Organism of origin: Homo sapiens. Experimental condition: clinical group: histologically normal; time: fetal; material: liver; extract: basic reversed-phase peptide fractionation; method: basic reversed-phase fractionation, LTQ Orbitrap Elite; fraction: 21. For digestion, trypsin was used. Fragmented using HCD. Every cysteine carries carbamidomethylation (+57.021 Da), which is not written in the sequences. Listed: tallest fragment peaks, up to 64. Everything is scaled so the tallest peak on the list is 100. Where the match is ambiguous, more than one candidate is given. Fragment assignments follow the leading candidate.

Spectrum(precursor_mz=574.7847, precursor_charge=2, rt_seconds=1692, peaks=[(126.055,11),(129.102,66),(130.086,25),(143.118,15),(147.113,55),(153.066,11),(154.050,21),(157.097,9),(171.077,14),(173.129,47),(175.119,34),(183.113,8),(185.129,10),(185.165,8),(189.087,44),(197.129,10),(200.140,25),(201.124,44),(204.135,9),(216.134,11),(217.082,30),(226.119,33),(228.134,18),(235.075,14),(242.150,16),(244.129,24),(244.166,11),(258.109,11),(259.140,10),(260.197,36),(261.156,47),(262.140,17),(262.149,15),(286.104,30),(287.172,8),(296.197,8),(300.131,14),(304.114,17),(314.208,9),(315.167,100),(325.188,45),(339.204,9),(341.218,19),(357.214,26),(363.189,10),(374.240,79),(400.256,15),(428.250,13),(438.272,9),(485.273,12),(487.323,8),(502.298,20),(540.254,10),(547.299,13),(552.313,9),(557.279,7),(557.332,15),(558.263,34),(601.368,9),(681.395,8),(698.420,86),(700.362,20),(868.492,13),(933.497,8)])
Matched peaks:
y1	147.113
y2	261.156
y3	374.240
y4	502.298
y5	601.368
y6	698.420
b2	217.082
b3	304.114
y1-H2O	129.102
y1-NH3	130.086
y2-NH3	244.129
y3-NH3	357.214
y4-NH3	485.273
y6-NH3	681.395
y8-CH4SO	868.492
b3-H2O	286.104
a2	189.087
internal-PVQ	325.188
internal-VQL	341.218
internal-PVQL	438.272
internal-PVQLN	552.313
Candidate: SESM(+15.99)PVQLNK (99%)
Modified residues: oxidation on M4
Monoisotopic mass: 1147.5543 Da
Precursor mass error: +0.5 ppm
Explained intensity: 47%
Bonds covered: 8 of 9
Stretches of unproven order: S1-E2